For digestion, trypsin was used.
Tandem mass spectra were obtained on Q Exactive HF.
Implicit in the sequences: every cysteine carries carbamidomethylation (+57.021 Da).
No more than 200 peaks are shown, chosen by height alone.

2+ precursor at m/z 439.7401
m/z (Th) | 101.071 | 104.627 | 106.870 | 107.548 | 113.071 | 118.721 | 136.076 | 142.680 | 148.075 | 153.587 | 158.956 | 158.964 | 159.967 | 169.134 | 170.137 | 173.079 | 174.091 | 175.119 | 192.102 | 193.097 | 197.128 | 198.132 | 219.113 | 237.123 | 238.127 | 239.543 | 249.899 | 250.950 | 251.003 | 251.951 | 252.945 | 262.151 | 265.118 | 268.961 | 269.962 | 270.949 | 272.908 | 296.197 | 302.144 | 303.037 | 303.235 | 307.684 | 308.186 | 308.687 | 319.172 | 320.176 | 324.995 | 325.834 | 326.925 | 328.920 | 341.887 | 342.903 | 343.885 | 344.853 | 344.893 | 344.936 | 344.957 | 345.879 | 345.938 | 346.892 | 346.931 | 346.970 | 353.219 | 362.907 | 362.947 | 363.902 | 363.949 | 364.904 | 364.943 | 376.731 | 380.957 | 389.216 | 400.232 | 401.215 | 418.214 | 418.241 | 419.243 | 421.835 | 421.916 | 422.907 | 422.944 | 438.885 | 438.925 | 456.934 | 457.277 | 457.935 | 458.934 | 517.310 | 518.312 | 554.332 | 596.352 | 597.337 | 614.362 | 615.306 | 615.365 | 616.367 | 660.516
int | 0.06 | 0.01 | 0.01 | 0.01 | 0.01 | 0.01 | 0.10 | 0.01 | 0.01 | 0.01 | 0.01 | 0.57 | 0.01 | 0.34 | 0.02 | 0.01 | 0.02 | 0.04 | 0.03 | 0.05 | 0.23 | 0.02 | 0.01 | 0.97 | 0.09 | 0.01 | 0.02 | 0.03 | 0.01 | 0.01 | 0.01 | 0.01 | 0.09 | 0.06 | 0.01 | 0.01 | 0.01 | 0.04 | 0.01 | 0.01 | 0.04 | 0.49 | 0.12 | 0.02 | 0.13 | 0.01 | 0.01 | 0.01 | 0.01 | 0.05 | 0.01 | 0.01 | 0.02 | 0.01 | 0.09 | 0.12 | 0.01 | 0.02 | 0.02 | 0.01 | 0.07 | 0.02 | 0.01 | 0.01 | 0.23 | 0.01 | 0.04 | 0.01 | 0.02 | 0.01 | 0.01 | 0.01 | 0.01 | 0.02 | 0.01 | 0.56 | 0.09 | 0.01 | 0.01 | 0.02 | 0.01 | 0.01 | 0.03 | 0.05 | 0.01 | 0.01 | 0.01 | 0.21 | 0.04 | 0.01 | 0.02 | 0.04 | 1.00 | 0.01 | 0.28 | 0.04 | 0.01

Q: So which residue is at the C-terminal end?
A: Arginine (R).

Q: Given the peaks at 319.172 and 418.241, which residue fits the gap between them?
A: The gap equals 99.069 and corresponds to valine (V), which has a residue mass of 99.068.

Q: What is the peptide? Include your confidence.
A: TYPVVGSR
Confidence: confident
Alternatives: n/a

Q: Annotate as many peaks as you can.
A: 614.362 -> y6, 237.123 -> a2, 418.241 -> y4, 307.684 -> y6^2, 169.134 -> internal PV-CO, 615.365 -> y6 M+1, 197.128 -> internal PV, 517.310 -> y5, 319.172 -> y3, 308.186 -> y6^2 M+1, 136.076 -> Imm-Y, 238.127 -> a2 M+1, 419.243 -> y4 M+1, 265.118 -> b2, 518.312 -> y5 M+1, 597.337 -> y6-NH3, 296.197 -> internal PVV, 616.367 -> y6 M+2, 175.119 -> y1, 401.215 -> y4-NH3, 198.132 -> internal PV M+1, 170.137 -> internal PV-CO M+1, 596.352 -> y6-H2O, 308.687 -> y6^2 M+2, 389.216 -> y7^2, 302.144 -> y3-NH3, 353.219 -> internal PVVG, 320.176 -> y3 M+1, 262.151 -> y2, 400.232 -> y4-H2O

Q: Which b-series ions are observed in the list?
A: b2.